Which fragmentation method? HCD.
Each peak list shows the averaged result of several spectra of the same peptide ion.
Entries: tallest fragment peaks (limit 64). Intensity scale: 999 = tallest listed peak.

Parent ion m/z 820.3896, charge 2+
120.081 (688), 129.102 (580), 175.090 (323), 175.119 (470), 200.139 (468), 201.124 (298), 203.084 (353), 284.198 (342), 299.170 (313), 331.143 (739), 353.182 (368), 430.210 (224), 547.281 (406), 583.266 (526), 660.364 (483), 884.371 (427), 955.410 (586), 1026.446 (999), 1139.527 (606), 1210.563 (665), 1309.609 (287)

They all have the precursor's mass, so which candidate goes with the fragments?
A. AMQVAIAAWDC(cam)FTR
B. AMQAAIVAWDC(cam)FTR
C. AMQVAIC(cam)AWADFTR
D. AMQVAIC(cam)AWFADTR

A, i.e. AMQVAIAAWDC(cam)FTR.

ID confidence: 0.99
Fragment assignments: F immonium = 120.081 | a2 = 175.090 | y1 = 175.119 | b2 = 203.084 | internal VAI = 284.198 | internal QVA = 299.170 | b3 = 331.143 | b4 = 430.210 | y4 = 583.266 | y6 = 884.371 | y7 = 955.410 | y8 = 1026.446 | y9 = 1139.527 | y10 = 1210.563